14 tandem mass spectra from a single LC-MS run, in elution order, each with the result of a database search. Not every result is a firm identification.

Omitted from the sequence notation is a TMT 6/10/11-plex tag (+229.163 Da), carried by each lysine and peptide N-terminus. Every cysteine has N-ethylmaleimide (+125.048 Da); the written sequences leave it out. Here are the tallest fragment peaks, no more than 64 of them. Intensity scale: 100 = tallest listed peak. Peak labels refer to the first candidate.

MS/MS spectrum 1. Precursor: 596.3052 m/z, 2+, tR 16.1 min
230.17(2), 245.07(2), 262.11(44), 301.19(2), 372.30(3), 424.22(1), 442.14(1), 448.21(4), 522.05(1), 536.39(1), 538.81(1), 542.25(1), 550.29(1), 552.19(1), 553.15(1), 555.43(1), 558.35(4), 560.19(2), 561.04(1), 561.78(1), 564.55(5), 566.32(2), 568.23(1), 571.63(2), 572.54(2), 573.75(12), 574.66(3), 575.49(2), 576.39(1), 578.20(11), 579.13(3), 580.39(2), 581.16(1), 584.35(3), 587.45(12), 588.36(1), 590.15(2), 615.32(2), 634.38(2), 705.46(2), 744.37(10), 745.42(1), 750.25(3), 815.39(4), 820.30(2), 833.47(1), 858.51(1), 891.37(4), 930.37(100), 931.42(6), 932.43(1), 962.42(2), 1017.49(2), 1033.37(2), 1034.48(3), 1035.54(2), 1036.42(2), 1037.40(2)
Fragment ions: {"y2": 262.11, "y4": 448.21, "y8": 891.37, "b1": 301.19, "b2": 372.30, "b3": 558.35, "b5": 744.37, "b6": 815.39, "b7": 930.37, "y2-NH3": 245.07, "y5-NH3": 560.19, "parent-H2O++": 587.45, "y5-NH3 iso1": 561.04, "b5 iso1": 745.42, "b7 iso1": 931.42}
Sequences that fit:
#1 AAWGEADSR - 99%
PTMs: only the fixed ones | Chemical formula: C48[13C]4H79N14[15N]O17 | Intensity explained: 67% | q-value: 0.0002 | From protein: Adenylate cyclase type 5 (Adcy5, P84309)

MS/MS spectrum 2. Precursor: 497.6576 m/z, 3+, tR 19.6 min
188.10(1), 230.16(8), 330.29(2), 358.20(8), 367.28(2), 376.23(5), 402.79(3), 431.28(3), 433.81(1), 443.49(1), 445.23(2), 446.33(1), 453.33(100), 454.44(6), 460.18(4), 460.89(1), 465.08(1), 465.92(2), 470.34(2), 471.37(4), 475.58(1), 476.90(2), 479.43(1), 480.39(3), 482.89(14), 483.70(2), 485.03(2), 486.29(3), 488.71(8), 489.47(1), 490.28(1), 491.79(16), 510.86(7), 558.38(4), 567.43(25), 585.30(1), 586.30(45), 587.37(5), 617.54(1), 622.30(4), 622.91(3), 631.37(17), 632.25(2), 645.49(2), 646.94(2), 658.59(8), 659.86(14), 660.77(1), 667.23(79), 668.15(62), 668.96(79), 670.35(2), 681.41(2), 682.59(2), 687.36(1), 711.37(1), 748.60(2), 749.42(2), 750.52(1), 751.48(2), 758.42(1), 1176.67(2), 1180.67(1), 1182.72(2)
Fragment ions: {"y1": 376.23, "y3++": 402.79, "y4++": 453.33, "y5++": 510.86, "y6++": 567.43, "b1": 358.20, "b2": 471.37, "b3": 586.30, "parent-H2O+++": 491.79, "b3 iso1": 587.37}
Sequences that fit:
#1 QLDTAKK - 99%
PTMs: only the fixed ones | Chemical formula: C58[13C]12H122N13[15N]3O18 | Intensity explained: 37% | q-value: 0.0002 | From protein: Peroxisomal bifunctional enzyme (Ehhadh, Q9DBM2)

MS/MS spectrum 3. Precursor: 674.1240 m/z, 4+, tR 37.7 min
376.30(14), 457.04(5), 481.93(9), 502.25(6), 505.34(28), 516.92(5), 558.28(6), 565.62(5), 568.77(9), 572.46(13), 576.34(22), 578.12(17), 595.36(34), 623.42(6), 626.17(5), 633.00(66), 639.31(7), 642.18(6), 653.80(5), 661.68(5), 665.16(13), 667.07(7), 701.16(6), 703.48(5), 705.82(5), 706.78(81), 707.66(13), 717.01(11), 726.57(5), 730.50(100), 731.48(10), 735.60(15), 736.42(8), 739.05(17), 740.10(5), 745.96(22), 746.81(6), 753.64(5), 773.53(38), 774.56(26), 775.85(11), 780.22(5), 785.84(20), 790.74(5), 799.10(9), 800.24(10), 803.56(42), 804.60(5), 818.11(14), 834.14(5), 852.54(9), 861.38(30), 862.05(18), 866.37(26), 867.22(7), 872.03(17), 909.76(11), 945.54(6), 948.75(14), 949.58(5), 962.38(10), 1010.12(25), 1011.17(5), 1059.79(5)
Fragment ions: {"y1": 376.30, "y2": 505.34, "y3": 576.34, "b9++": 739.05, "b11++": 818.11, "b12++": 861.38, "b14++": 945.54, "b15++": 1010.12, "y3-H2O": 558.28, "b12-H2O++": 852.54}
Sequences that fit:
#1 EFKEAGEQVASSPAEVAEK - 99%
PTMs: only the fixed ones | Chemical formula: C110[13C]12H196N25[15N]3O39 | Intensity explained: 17% | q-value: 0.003 | From protein: 3-hydroxyisobutyrate dehydrogenase, mitochondrial (Hibadh, Q99L13)

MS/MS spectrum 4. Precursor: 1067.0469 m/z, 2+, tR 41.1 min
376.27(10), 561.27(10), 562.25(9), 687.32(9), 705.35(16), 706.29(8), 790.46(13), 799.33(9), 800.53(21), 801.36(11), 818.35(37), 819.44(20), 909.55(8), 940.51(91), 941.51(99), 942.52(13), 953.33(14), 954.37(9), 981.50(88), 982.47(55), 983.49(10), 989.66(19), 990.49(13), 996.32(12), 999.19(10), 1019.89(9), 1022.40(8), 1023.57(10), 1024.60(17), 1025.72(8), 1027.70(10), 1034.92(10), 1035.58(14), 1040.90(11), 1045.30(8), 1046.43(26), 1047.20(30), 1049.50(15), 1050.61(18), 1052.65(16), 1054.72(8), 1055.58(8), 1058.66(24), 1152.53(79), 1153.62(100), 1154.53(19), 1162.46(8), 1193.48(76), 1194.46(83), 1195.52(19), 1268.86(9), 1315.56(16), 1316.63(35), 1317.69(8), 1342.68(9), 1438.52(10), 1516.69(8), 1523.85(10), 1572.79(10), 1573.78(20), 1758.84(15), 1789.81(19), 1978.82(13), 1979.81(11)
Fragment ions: {"y1": 376.27, "y7": 940.51, "y8": 1055.58, "y9": 1152.53, "y10": 1315.56, "y13": 1572.79, "b3": 561.27, "b5": 705.35, "b6": 818.35, "b7": 981.50, "b9": 1193.48, "b5-H2O": 687.32, "a6": 790.46, "a7": 953.33, "b5 iso1": 706.29, "b6 iso1": 819.44, "b7 iso1": 982.47}
Sequences that fit:
#1 DSEGSLYPDGSSGYLK - 90%
PTMs: only the fixed ones | Chemical formula: C88[13C]8H147N19[15N]2O33 | Intensity explained: 39% | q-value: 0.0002 | From protein: Hephaestin (Heph, Q9Z0Z4)

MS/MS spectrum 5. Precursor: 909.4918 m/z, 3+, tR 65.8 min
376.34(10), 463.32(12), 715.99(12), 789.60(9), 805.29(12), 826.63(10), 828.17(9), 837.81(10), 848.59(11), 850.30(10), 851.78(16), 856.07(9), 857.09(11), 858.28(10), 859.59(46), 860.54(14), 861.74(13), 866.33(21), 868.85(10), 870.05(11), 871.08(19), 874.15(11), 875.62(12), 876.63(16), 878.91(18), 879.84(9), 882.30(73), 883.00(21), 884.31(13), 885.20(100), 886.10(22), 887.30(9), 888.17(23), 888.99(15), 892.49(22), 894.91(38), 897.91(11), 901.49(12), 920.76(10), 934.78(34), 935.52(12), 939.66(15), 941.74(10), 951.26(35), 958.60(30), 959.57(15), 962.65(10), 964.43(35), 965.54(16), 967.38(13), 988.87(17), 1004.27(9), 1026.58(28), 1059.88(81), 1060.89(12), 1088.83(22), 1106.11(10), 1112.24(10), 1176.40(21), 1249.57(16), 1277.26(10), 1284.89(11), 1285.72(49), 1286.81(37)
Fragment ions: {"y1": 376.34, "y5": 859.59, "y6": 958.60, "y8++": 715.99, "y12++": 882.30, "y13++": 939.66, "y14++": 1004.27, "b6": 964.43, "b12++": 885.20, "b13++": 934.78, "b15++": 1026.58, "b17++": 1176.40, "y5 iso1": 860.54, "y6 iso1": 959.57, "b6 iso1": 965.54}
Sequences that fit:
#1 NTFQEDGSGMKDVPSWLK - 90%
PTMs: only the fixed ones | Chemical formula: C113[13C]12H195N26[15N]3O36S | Intensity explained: 36% | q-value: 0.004 | From protein: Protein Smaug homolog 2 (Samd4b, Q80XS6)

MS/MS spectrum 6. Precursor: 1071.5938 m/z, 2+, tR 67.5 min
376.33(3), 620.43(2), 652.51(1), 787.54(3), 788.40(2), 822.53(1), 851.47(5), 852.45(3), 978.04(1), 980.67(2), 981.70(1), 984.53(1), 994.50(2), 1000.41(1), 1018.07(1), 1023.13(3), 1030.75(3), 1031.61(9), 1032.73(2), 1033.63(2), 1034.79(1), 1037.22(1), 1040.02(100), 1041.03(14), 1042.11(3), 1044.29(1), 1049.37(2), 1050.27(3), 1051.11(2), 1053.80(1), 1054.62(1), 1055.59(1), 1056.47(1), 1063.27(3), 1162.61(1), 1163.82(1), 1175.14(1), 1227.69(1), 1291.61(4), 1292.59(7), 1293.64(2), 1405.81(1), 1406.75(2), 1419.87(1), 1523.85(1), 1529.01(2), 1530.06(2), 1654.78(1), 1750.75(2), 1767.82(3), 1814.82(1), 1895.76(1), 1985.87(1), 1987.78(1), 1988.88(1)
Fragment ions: {"y1": 376.33, "b7": 1049.37, "b8": 1162.61, "b7-H2O": 1031.61, "b7-H2O iso1": 1032.73}
Sequences that fit:
#1 VNM[+15.9949]FNPTLEAQYIK - 90%
PTMs: oxidation on M3 | Chemical formula: C92[13C]8H158N20[15N]2O27S | Intensity explained: 7% | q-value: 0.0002 | From protein: Lactadherin (Mfge8, P21956)

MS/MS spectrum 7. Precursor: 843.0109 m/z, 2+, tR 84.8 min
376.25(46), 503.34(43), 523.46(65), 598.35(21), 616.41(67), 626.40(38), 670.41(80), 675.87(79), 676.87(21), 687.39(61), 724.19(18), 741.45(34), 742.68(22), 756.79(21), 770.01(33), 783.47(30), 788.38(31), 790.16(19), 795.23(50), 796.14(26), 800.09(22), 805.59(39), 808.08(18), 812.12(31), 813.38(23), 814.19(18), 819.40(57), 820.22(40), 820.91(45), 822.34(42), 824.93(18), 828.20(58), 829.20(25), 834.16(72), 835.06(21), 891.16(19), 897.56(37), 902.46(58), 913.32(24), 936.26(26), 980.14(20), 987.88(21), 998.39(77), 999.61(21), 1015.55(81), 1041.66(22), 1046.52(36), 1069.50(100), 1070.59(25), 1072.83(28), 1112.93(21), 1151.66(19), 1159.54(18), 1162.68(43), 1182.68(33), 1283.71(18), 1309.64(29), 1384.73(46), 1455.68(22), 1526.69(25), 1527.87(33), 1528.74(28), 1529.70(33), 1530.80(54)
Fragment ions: {"y1": 376.25, "y2": 523.46, "y3": 670.41, "y4": 783.47, "y5": 897.56, "y6": 998.39, "y7": 1069.50, "y8": 1182.68, "y9": 1283.71, "y10": 1384.73, "b3": 503.34, "b4": 616.41, "b5": 687.39, "b6": 788.38, "b7": 902.46, "b8": 1015.55, "b9": 1162.68, "b10": 1309.64, "b4-H2O": 598.35, "parent-H2O++": 834.16, "y7 iso1": 1070.59}
Sequences that fit:
#1 ATTLATNIFFK - 99%
PTMs: only the fixed ones | Chemical formula: C74[13C]8H131N15[15N]2O20 | Intensity explained: 45% | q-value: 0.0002

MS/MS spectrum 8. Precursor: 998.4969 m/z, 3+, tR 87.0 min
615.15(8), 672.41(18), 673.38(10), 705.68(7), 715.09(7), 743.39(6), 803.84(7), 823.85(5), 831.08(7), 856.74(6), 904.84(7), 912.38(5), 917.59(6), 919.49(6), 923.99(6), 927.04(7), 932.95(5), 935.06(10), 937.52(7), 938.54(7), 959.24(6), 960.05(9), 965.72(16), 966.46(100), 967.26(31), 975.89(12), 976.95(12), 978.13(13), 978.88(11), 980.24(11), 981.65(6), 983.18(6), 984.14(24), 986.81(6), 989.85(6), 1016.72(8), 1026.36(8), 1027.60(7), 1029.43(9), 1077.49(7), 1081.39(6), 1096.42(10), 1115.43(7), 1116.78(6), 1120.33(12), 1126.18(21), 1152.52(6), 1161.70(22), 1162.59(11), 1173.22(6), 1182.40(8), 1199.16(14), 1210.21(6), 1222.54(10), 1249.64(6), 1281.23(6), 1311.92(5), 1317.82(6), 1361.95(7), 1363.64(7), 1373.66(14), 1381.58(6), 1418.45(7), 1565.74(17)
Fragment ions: {"y6": 672.41, "y7": 743.39, "y14++": 715.09, "y19++": 980.24, "b7": 919.49, "b11": 1363.64, "b13": 1565.74, "b17++": 976.95, "b20++": 1126.18, "b21++": 1161.70, "b22++": 1210.21, "y20-NH3++ or y20-H2O++": 1029.43, "y6 iso1": 673.38}
Sequences that fit:
#1 SVALGFDDTEVTTPMGTAEVAPDTSPR - 60%
#2 something else - 40%

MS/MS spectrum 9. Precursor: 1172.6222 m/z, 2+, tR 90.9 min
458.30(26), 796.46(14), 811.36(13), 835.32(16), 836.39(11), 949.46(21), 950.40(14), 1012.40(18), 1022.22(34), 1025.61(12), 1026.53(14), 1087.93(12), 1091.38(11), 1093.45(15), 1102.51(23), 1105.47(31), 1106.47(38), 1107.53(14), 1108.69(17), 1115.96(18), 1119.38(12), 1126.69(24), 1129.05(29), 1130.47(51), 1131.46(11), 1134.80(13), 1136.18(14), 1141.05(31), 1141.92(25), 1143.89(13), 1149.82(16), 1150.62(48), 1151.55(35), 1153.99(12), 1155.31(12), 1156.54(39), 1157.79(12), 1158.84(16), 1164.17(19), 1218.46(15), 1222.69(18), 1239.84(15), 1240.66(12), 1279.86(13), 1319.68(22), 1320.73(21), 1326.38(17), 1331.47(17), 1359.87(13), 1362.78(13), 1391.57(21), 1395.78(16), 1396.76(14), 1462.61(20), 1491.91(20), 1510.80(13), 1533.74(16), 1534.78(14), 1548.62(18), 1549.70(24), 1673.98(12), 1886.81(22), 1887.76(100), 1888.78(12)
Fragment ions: {"y6": 835.32, "y7": 949.46, "y9": 1105.47, "y11": 1319.68, "y14": 1548.62, "b2": 458.30, "b5": 796.46, "b8": 1025.61, "b9": 1126.69, "b10": 1239.84, "b12": 1395.78, "b9-H2O": 1108.69, "b10-NH3": 1222.69, "b13-H2O": 1491.91, "y7 iso1": 950.40, "b10 iso1": 1240.66, "y11 iso1": 1320.73, "b12 iso1": 1396.76}
Sequences that fit:
#1 DIPLQSAATLGVNPCTAYR - 90%
PTMs: only the fixed ones | Chemical formula: C100[13C]4H167N26[15N]O32S | Intensity explained: 25% | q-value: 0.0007 | From protein: Enoyl-[acyl-carrier-protein] reductase, mitochondrial (Mecr, Q9DCS3)

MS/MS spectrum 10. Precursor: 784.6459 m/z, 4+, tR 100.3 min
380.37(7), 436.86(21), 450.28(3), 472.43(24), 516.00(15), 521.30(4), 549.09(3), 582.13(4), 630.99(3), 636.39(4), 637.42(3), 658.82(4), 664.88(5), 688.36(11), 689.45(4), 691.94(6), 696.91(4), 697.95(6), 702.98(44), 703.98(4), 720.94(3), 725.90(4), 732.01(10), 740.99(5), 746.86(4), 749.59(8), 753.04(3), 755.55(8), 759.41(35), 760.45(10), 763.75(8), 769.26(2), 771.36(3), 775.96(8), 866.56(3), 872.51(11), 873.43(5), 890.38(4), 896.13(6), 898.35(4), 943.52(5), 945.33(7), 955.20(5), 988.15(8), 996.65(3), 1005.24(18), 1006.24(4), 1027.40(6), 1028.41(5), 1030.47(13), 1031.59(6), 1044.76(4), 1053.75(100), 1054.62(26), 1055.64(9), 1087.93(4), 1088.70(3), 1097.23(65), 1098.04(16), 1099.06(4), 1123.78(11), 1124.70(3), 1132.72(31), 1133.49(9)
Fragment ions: {"y3": 450.28, "y4": 521.30, "y5": 636.39, "y7": 898.35, "y8": 1027.40, "y17++": 1005.24, "y18++": 1053.75, "y18+++": 702.98, "y19++": 1097.23, "y19+++": 732.01, "y20++": 1132.72, "y20+++": 755.55, "b4": 688.36, "b5": 759.41, "b6": 872.51, "b6++": 436.86, "b7": 943.52, "b7++": 472.43, "b8": 1030.47, "b8++": 516.00, "b16++": 955.20, "y20-H2O++": 1123.78, "b4 iso1": 689.45, "b5 iso1": 760.45, "b6 iso1": 873.43, "y8 iso1": 1028.41, "b8 iso1": 1031.59}
Sequences that fit:
#1 SELEAIASPPAETHVFTVEDFDAFQR - 90%
PTMs: only the fixed ones | Chemical formula: C138[13C]4H212N33[15N]O46 | Intensity explained: 70% | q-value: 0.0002 | From protein: Collagen alpha-1(XII) chain (Col12a1, Q60847)

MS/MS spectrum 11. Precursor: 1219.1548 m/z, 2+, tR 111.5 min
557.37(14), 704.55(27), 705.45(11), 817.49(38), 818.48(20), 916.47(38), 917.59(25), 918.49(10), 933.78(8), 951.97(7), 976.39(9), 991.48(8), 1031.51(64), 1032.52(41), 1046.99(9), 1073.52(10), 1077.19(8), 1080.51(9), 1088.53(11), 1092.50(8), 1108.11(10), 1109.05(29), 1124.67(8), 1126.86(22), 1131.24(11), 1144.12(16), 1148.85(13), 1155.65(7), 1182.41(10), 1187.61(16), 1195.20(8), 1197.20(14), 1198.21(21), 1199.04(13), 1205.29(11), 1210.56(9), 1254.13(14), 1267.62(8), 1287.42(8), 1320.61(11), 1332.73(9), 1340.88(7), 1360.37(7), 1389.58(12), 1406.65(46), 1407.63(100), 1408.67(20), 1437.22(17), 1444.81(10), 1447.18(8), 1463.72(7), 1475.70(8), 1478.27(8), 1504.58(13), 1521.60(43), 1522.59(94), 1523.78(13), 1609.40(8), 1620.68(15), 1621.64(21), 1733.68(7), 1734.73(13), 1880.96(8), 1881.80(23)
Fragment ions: {"y14": 1406.65, "y15": 1521.60, "y16": 1620.68, "y17": 1733.68, "y18": 1880.96, "y20++": 1046.99, "b3": 557.37, "b4": 704.55, "b5": 817.49, "b6": 916.47, "b7": 1031.51, "y14-NH3": 1389.58, "y15-NH3": 1504.58, "b12-H2O": 1444.81, "y10 or b8": 1088.53, "b4 iso1": 705.45, "b5 iso1": 818.48, "b6 iso1": 917.59, "b7 iso1": 1032.52}
Sequences that fit:
#1 DIVFLVDGSSSLGPSNFNAIR - 90%
PTMs: only the fixed ones | Chemical formula: C106[13C]4H174N27[15N]O34 | Intensity explained: 39% | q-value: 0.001 | From protein: Collagen alpha-3(VI) chain (Col6a3, E9PWQ3)

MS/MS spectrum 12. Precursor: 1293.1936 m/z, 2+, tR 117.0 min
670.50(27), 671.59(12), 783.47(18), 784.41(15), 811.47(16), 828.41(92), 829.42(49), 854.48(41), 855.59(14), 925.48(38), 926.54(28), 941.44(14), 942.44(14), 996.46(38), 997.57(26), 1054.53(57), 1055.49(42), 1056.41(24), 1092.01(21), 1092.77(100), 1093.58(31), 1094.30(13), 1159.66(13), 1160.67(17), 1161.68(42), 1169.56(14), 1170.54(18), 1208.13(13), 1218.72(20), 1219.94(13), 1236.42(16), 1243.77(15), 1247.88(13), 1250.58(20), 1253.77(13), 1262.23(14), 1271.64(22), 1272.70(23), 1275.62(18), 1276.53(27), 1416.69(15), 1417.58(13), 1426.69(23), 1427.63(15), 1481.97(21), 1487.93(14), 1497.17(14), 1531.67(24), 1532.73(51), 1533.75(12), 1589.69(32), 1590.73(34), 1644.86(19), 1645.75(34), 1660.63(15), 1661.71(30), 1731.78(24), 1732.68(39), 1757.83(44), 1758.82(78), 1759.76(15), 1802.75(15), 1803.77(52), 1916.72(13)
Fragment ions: {"y7": 828.41, "y8": 941.44, "y9": 1054.53, "y10": 1169.56, "y12": 1426.69, "y13": 1589.69, "y14": 1660.63, "y15": 1731.78, "y16": 1802.75, "b4": 670.50, "b5": 783.47, "b6": 854.48, "b7": 925.48, "b8": 996.46, "b9": 1159.66, "b11": 1416.69, "b12": 1531.67, "b13": 1644.86, "b14": 1757.83, "b10-NH3": 1271.64, "b4 iso1": 671.59, "y7 iso1": 829.42, "b6 iso1": 855.59, "b7 iso1": 926.54, "b8 iso1": 997.57, "y9 iso1": 1055.49, "b11 iso1": 1417.58, "y12 iso1": 1427.63, "y13 iso1": 1590.73}
Sequences that fit:
#1 VVNQLAAAYEQDLLPGGCTLR - 99%
PTMs: only the fixed ones | Chemical formula: C111[13C]4H186N29[15N]O35S | Intensity explained: 48% | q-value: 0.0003 | From protein: Mitochondrial disaggregase (Clpb, Q60649)

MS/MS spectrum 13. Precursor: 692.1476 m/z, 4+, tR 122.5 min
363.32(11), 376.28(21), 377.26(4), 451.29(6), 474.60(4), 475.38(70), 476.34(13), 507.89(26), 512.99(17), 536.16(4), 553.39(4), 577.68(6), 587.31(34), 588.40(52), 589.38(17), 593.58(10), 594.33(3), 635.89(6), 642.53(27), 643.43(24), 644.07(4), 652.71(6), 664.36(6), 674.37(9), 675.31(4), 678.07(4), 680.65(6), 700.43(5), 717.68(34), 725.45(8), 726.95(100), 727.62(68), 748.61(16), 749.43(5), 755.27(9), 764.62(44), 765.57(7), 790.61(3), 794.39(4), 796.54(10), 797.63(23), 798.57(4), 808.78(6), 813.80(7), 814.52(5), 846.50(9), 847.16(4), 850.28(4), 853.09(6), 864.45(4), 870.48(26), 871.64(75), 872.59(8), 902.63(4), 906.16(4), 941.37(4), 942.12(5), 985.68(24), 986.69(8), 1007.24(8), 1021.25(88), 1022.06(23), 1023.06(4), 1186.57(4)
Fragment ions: {"y1": 376.28, "y2": 475.38, "y3": 588.40, "y4": 725.45, "y4++": 363.32, "y5": 796.54, "y6++": 512.99, "y8++": 635.89, "b3": 587.31, "b4": 700.43, "b7++": 642.53, "b9++": 748.61, "b11++": 871.64, "b12++": 985.68, "b13++": 1021.25, "b14+++": 726.95, "b15+++": 764.62, "y1 iso1": 377.26, "y2 iso1": 476.34, "y3 iso1": 589.38}
Sequences that fit:
#1 IEDIPKEVLMDCAHLVK - 99%
PTMs: only the fixed ones | Chemical formula: C116[13C]12H212N25[15N]3O34S2 | Intensity explained: 60% | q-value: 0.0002 | From protein: Coiled-coil domain-containing protein 25 (Ccdc25, Q78PG9)

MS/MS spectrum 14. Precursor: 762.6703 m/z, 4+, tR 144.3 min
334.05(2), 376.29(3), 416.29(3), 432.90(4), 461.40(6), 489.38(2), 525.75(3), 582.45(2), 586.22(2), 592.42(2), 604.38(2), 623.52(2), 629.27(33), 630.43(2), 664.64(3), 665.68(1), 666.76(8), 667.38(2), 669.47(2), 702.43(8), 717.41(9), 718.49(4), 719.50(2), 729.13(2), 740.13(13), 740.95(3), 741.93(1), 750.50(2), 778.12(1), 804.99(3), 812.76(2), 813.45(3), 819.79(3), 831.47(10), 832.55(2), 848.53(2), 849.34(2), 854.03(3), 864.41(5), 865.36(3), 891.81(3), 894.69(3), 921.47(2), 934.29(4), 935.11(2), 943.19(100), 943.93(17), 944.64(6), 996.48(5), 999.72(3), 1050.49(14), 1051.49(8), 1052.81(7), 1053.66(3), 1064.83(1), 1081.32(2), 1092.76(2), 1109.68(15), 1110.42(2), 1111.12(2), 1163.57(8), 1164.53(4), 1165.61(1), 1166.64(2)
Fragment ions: {"y1": 376.29, "y2": 489.38, "y9++": 669.47, "y13++": 894.69, "y14++": 943.19, "y14+++": 629.27, "y15++": 999.72, "y17++": 1092.76, "b5": 717.41, "b6": 864.41, "b8": 1050.49, "b9": 1163.57, "b5 iso1": 718.49, "b6 iso1": 865.36, "b8 iso1": 1051.49, "b9 iso1": 1164.53}
Sequences that fit:
#1 MAATLFGEIPYSTVHEALHNFLK - 99%
PTMs: only the fixed ones | Chemical formula: C136[13C]8H221N31[15N]2O37S | Intensity explained: 53% | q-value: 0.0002 | From protein: Regulator of microtubule dynamics protein 2 (Rmdn2, Q8BSE0)

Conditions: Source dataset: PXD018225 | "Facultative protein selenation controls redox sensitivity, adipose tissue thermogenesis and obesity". The sample comes from Mus musculus. Tissue homogenized with TCEP and iodoacetamide or NEM alkylation, LysC/trypsin digestion, C18 SPE; nanoLC C18 180 min gradient, data-dependent MS/MS on Orbitrap (Fusion/Velos), some experiments with TMT SPS-MS3 quantitation. Digested with trypsin. MS instrument: LTQ Orbitrap Velos | fragmentation: CID. Fragment m/z values are accurate only to about 0.5.